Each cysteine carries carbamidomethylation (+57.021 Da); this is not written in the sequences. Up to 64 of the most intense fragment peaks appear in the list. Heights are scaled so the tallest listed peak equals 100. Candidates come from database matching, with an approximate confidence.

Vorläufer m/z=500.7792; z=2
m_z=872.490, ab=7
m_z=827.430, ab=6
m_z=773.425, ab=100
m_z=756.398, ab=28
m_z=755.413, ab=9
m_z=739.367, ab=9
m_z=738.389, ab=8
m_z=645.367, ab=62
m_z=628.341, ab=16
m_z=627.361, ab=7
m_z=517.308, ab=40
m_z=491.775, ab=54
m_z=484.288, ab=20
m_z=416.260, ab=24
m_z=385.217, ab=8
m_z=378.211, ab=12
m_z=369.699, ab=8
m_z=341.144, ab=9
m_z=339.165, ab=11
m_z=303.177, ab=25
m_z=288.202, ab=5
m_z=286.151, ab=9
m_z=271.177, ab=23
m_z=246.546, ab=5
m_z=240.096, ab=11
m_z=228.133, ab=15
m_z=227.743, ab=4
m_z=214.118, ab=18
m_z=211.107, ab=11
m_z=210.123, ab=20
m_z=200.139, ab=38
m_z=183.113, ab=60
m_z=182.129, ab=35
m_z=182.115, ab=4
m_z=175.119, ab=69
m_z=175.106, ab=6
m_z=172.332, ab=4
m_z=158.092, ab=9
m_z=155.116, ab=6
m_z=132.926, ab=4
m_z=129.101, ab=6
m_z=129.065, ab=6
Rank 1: QVQQTLQR - very high
Molecular formula: C41H73N15O14 | Calculated monoisotopic mass: 999.5461 Da | Precursor error: -2.3 ppm | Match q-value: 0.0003 | Precursor neutral mass: 999.544 Da
Labelled peaks:
m_z=872.490, ab=7, assignment=y7
m_z=827.430, ab=6, assignment=none
m_z=773.425, ab=100, assignment=y6
m_z=756.398, ab=28, assignment=y6-NH3
m_z=755.413, ab=9, assignment=y6-H2O
m_z=739.367, ab=9, assignment=none
m_z=738.389, ab=8, assignment=none
m_z=645.367, ab=62, assignment=y5
m_z=628.341, ab=16, assignment=y5-NH3
m_z=627.361, ab=7, assignment=y5-H2O
m_z=517.308, ab=40, assignment=y4
m_z=491.775, ab=54, assignment=precursor-H2O^2+
m_z=484.288, ab=20, assignment=none
m_z=416.260, ab=24, assignment=y3
m_z=385.217, ab=8, assignment=none
m_z=378.211, ab=12, assignment=y6-H2O^2+
m_z=369.699, ab=8, assignment=none
m_z=341.144, ab=9, assignment=none
m_z=339.165, ab=11, assignment=b3-NH3
m_z=303.177, ab=25, assignment=y2
m_z=288.202, ab=5, assignment=none
m_z=286.151, ab=9, assignment=y2-NH3
m_z=271.177, ab=23, assignment=none
m_z=246.546, ab=5, assignment=none
m_z=240.096, ab=11, assignment=none
m_z=228.133, ab=15, assignment=b2
m_z=227.743, ab=4, assignment=none
m_z=214.118, ab=18, assignment=none
m_z=211.107, ab=11, assignment=b2-NH3
m_z=210.123, ab=20, assignment=b2-H2O
m_z=200.139, ab=38, assignment=a2
m_z=183.113, ab=60, assignment=none
m_z=182.129, ab=35, assignment=none
m_z=182.115, ab=4, assignment=none
m_z=175.119, ab=69, assignment=y1
m_z=175.106, ab=6, assignment=none
m_z=172.332, ab=4, assignment=none
m_z=158.092, ab=9, assignment=y1-NH3
m_z=155.116, ab=6, assignment=none
m_z=132.926, ab=4, assignment=none
m_z=129.101, ab=6, assignment=none
m_z=129.065, ab=6, assignment=none

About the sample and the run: Protease: trypsin. The peptide ions were fragmented by HCD; the mass spectrometer was Q Exactive HF.